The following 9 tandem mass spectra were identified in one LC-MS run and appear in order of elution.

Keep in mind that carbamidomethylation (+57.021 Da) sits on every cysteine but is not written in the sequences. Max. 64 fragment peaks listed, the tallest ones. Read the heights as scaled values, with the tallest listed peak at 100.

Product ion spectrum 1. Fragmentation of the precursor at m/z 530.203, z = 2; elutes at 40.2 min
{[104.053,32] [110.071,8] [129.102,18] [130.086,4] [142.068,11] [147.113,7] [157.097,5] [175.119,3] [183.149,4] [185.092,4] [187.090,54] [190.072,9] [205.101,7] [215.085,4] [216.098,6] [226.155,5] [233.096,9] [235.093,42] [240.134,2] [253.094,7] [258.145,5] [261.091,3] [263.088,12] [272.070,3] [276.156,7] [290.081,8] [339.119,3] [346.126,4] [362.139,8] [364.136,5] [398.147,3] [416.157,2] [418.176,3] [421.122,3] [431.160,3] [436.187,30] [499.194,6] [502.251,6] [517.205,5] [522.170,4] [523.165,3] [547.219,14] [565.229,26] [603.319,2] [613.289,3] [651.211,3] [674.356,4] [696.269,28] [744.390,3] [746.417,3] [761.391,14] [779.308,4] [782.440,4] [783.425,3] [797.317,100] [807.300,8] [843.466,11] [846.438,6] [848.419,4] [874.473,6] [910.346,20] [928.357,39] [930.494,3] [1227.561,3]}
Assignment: MMTMECEK
Reliability: almost certain
PTMs: only the fixed ones
Formula: C40H70N10O15S4
Explained intensity: 66%
Residues the ladder does not order: none
Peaks accounted for: Imm-M 104.053, y(1)-H2O 129.102, y(1)-NH3 130.086, y(1) 147.113, int(MT-CO) 205.101, int(MT-H2O) 215.085, int(MT) 233.096, a(2) 235.093, y(2)-H2O 258.145, int(ME) 261.091, b(2) 263.088, int(EC-H2O) 272.070, y(2) 276.156, int(EC) 290.081, b(3)-H2O 346.126, int(TME) 362.139, b(3) 364.136, y(3)-H2O 418.176, int(MEC) 421.122, y(3) 436.187, int(TMEC) 522.170, y(4)-H2O 547.219, y(4) 565.229, y(5) 696.269, y(6)-H2O 779.308, y(6) 797.317, y(7)-H2O 910.346, y(7) 928.357

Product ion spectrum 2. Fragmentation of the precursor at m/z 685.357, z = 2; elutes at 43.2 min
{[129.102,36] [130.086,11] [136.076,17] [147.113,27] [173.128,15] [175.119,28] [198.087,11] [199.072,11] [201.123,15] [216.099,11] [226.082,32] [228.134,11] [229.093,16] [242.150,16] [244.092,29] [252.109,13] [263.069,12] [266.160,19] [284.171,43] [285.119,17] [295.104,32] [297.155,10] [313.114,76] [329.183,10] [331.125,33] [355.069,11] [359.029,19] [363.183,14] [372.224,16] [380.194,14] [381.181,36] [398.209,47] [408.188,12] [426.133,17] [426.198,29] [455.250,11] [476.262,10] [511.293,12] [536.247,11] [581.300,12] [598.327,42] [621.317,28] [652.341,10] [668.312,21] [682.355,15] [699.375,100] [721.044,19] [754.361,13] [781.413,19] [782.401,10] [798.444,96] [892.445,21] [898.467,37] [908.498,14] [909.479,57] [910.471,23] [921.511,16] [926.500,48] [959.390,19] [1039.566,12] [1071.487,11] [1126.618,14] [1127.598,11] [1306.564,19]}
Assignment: ENSLQVTSLNHK
Reliability: almost certain
PTMs: none
Formula: C57H96N18O21
Explained intensity: 60%
Protein: Uncharacterized protein (g.40565, A0A1B6EX97)
Protein positions: 666-677
Residues the ladder does not order: E1-N2
Peaks accounted for: y(1)-H2O 129.102, y(1)-NH3 130.086, y(1) 147.113, int(SL-CO) 173.128, int(SL) 201.123, a(2) 216.099, b(2)-H2O 226.082, int(QV) 228.134, int(LQ) 242.150, b(2) 244.092, int(NH) 252.109, y(2)-H2O 266.160, y(2) 284.171, b(3)-H2O 313.114, int(SLQ) 329.183, b(3) 331.125, y(3) 398.209, b(4)-H2O 426.198, y(4) 511.293, y(5)-NH3 581.300, y(5) 598.327, y(6)-NH3 682.355, y(6) 699.375, y(7)-NH3 781.413, y(7) 798.444, y(8)-H2O 908.498, y(8)-NH3 909.479, y(8) 926.500, y(10) 1126.618

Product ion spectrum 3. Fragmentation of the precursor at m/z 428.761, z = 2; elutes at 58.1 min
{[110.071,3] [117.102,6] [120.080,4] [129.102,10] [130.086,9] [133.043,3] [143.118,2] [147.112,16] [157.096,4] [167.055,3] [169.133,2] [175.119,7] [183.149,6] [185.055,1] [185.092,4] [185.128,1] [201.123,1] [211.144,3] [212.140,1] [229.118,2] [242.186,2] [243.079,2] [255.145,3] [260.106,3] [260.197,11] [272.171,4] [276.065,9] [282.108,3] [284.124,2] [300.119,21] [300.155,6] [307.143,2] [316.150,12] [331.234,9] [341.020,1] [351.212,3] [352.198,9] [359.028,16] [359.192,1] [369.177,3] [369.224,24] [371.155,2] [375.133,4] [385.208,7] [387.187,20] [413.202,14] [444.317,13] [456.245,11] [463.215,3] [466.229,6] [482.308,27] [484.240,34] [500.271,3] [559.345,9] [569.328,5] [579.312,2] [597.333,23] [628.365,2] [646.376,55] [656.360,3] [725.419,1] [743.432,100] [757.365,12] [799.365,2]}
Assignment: LPSDLAIK
Reliability: almost certain
PTMs: none
Formula: C39H69N9O12
Explained intensity: 64%
Protein: Uncharacterized protein (g.24703, A0A1B6F4E3)
Protein positions: 55-62
Residues the ladder does not order: none
Peaks accounted for: y(1)-H2O 129.102, y(1)-NH3 130.086, y(1) 147.112, int(PS-CO) 157.096, a(2) 183.149, int(PS) 185.092, int(LA) 185.128, int(DL-CO) 201.123, b(2) 211.144, int(DL) 229.118, y(2)-H2O 242.186, y(2) 260.197, int(PSD-H2O) 282.108, int(PSD) 300.119, int(DLA) 300.155, int(SDL) 316.150, y(3) 331.234, a(4) 385.208, int(SDLA) 387.187, b(4) 413.202, y(4) 444.317, int(PSDLA) 484.240, y(5) 559.345, b(6)-H2O 579.312, y(6)-H2O 628.365, y(6) 646.376, y(7)-H2O 725.419, y(7) 743.432

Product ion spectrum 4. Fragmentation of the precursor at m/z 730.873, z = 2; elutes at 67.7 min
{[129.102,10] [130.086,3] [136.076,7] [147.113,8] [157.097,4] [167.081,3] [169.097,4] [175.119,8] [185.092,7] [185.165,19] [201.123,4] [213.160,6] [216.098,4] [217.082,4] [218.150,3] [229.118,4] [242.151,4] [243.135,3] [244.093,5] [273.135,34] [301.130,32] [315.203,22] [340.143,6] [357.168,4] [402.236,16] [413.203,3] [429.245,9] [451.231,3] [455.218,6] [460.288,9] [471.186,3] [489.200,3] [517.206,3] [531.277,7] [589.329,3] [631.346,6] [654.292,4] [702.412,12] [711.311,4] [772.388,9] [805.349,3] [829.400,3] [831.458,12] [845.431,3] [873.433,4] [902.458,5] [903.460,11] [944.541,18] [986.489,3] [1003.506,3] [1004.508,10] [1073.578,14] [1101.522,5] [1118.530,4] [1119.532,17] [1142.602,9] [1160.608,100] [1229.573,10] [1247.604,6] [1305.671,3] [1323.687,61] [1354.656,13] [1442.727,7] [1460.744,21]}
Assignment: HYSELELEAITR
Reliability: almost certain
PTMs: none
Formula: C64H101N17O22
Explained intensity: 54%
Protein: glutamate dehydrogenase [NAD(P)(+)] (g.38280, A0A1B6EWB4)
Protein positions: 178-189
Residues the ladder does not order: A9-T11
Peaks accounted for: Imm-Y 136.076, y(1) 175.119, int(SE) 217.082, int(EL) 243.135, a(2) 273.135, b(2) 301.130, y(4) 460.288, b(4) 517.206, y(5) 589.329, y(6) 702.412, y(7) 831.458, y(8) 944.541, y(9) 1073.578, y(10)-H2O 1142.602, y(10) 1160.608, y(11)-H2O 1305.671, y(11) 1323.687, precursor 1460.744

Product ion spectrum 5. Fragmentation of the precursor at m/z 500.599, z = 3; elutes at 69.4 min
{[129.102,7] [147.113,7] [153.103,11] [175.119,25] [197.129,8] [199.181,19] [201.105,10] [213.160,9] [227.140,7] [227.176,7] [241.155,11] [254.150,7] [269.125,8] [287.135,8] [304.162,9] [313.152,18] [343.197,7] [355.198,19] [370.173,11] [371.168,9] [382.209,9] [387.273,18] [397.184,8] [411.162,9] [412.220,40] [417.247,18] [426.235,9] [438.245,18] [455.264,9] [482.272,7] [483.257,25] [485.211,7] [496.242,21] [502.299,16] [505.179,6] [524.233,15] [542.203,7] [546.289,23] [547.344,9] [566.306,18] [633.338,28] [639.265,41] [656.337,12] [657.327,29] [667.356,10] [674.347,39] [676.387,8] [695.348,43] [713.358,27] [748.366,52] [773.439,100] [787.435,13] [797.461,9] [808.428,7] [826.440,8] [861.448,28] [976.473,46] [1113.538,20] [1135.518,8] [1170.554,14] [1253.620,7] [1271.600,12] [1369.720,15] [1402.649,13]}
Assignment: EGIRQEIQELER
Reliability: almost certain
PTMs: none
Formula: C62H106N20O23
Explained intensity: 27%
Residues the ladder does not order: E1-E6
Peaks accounted for: y(1) 175.119, y(2)-NH3 287.135, y(2) 304.162, y(3) 417.247, b(4)-H2O 438.245, y(4) 546.289, b(5)-H2O 566.306, y(5)-H2O 656.337, y(5)-NH3 657.327, y(5) 674.347, b(6)-H2O 695.348, b(6) 713.358, y(6) 787.435, b(7)-H2O 808.428, b(7) 826.440

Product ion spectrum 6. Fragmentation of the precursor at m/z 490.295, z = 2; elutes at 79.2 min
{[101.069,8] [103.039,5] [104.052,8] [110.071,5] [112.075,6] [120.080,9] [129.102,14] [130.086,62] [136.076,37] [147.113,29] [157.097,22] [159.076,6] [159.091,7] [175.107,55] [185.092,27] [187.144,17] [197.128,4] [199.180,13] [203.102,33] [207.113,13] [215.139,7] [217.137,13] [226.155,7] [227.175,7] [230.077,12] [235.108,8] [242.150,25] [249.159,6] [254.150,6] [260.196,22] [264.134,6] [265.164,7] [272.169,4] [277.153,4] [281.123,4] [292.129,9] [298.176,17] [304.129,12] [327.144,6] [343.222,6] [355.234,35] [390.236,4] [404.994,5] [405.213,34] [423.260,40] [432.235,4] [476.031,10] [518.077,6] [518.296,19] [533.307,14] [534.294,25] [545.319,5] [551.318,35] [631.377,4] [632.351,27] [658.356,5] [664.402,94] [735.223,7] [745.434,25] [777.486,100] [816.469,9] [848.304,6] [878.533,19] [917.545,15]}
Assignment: TTLLQYLK
Reliability: almost certain
PTMs: none
Formula: C46H78N10O13
Explained intensity: 73%
Residues the ladder does not order: none
Peaks accounted for: y(1)-H2O 129.102, y(1)-NH3 130.086, Imm-Y 136.076, y(1) 147.113, a(2) 175.107, b(2)-H2O 185.092, int(TL-CO) 187.144, int(TL-H2O) 197.128, int(LL-CO) 199.180, b(2) 203.102, int(TL) 215.139, int(LL) 227.175, int(LQ) 242.150, int(YL-CO) 249.159, y(2) 260.196, int(QY-CO) 264.134, int(YL) 277.153, int(QY) 292.129, b(3)-H2O 298.176, int(LLQ) 355.234, int(LQY) 405.213, y(3) 423.260, int(LLQY) 518.296, y(4)-H2O 533.307, y(4)-NH3 534.294, y(4) 551.318, y(5) 664.402, y(6) 777.486, y(7) 878.533

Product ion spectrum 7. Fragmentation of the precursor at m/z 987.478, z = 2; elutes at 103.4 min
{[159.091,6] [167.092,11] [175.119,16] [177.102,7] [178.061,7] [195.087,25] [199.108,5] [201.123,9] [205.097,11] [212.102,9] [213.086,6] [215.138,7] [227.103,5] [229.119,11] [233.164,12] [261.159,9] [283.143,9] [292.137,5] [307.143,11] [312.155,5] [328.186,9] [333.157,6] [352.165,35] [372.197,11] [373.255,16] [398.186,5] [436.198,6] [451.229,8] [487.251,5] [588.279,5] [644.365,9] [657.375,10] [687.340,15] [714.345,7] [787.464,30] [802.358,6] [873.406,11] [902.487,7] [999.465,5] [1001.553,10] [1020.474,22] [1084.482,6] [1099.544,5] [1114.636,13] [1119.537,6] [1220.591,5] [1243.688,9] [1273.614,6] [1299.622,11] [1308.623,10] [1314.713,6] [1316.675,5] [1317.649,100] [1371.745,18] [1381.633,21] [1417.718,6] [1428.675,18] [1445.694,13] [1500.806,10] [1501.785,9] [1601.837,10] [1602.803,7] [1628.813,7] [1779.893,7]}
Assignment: GFFIQPTVFADVTDNM[+15.9949]R
Reliability: highly likely
PTMs: oxidation on M16
Formula: C89H132N22O27S
Explained intensity: 39%
Protein: Aldehyde dehydrogenase domain-containing protein (g.37477, A0A1B6H0R1)
Protein positions: 392-408
Residues the ladder does not order: G1-F2, I4-Q5, P6-V8, F9-D14, N15-M16
Peaks accounted for: y(1) 175.119, a(2) 177.102, b(2) 205.097, b(3) 352.165, y(3)-CH4SO 372.197, y(3) 436.198, y(6)-CH4SO 687.340, y(8)-CH4SO 873.406, y(9)-CH4SO 1020.474, y(9) 1084.482, y(10)-CH4SO 1119.537, y(11)-CH4SO 1220.591, y(12)-CH4SO 1317.649, y(12) 1381.633, y(13)-CH4SO 1445.694

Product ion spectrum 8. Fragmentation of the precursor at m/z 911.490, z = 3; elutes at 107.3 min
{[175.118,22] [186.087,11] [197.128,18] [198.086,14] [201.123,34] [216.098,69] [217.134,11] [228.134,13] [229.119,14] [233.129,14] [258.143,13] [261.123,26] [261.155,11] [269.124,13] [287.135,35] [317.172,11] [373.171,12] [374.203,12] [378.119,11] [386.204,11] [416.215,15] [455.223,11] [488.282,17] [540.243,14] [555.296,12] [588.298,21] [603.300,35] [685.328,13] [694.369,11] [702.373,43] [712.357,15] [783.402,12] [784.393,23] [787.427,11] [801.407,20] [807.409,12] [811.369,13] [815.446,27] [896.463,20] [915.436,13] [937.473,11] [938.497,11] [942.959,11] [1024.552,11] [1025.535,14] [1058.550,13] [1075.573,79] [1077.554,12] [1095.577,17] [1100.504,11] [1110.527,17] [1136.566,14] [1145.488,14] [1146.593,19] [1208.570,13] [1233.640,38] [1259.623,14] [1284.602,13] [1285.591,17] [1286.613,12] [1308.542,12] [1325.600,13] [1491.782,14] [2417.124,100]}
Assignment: NTAVGSSLAISQLGSISAPYIVDNLNK
Reliability: highly likely
PTMs: none
Formula: C119H198N32O41
Explained intensity: 51%
Residues the ladder does not order: N1-T2, G5-A9, I10-I16, P19-Y20, N24-L25, N26-K27
Peaks accounted for: b(2)-H2O 198.086, int(SL) 201.123, b(2) 216.098, int(NL) 228.134, int(PY-CO) 233.129, int(LGS) 258.143, int(PY) 261.123, y(2) 261.155, b(3)-H2O 269.124, b(3) 287.135, int(PYI) 374.203, b(4) 386.204, y(4) 488.282, int(PYIVD) 588.298, y(5) 603.300, y(6) 702.373, b(8)-H2O 712.357, b(9)-H2O 783.402, b(9)-NH3 784.393, b(9) 801.407, y(7) 815.446, y(9)-NH3 1058.550, y(9) 1075.573, y(10) 1146.593, y(11) 1233.640

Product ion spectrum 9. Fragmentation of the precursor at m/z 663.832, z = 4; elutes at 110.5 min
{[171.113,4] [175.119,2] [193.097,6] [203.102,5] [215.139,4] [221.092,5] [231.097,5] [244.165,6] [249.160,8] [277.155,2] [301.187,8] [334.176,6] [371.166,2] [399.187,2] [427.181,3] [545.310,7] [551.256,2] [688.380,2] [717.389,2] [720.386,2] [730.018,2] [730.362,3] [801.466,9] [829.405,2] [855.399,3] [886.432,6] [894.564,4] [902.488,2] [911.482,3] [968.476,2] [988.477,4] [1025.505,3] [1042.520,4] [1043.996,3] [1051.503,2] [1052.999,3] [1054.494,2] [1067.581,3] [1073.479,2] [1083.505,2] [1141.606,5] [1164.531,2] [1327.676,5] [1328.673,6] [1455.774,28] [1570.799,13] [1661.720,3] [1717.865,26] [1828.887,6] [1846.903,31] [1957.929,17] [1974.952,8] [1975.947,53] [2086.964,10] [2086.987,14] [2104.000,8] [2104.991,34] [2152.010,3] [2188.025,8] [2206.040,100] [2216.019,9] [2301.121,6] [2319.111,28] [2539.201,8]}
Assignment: LGYLTEEEFDKWVRPEDMLGPK
Reliability: almost certain
PTMs: none
Formula: C121H182N28O37S
Explained intensity: 84%
Protein: Fumarase C C-terminal domain-containing protein (g.31437, A0A1B6FWX4)
Protein positions: 115-136
Residues the ladder does not order: P15-D17, M18-L19, P21-K22
Peaks accounted for: b(2) 171.113, int(GY-CO) 193.097, int(TE-CO) 203.102, int(LT) 215.139, int(GY) 221.092, int(TE) 231.097, y(2) 244.165, int(YL-CO) 249.160, int(YL) 277.155, y(3) 301.187, b(3) 334.176, y(5) 545.310, y(8) 886.432, y(16)++ 988.477, y(9)-NH3 1025.505, y(9) 1042.520, y(17)-H2O++ 1043.996, y(17)++ 1052.999, b(17)++ 1054.494, y(10) 1141.606, y(11) 1327.676, y(11) 13C 1328.673, y(12) 1455.774, y(13) 1570.799, y(14) 1717.865, y(15)-H2O 1828.887, y(15) 1846.903, y(16)-H2O 1957.929, b(16)-H2O 1974.952, y(16) 1975.947, y(17)-H2O 2086.987, y(17) 2104.991, y(18)-H2O 2188.025, y(18) 2206.040, y(19)-H2O 2301.121, y(19) 2319.111, y(21) 2539.201

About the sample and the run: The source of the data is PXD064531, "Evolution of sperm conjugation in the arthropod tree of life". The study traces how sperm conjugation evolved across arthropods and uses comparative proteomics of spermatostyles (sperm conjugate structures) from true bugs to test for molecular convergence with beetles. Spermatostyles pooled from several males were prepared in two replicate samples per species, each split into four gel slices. Experimental condition: organism: Cuerna striata; material: spermatostyles (pooled from several males); extract: SDS-PAGE gel slice, in-gel tryptic digest; fraction: gel slice 2. For digestion, trypsin was used. Spectra from Orbitrap Fusion Lumos.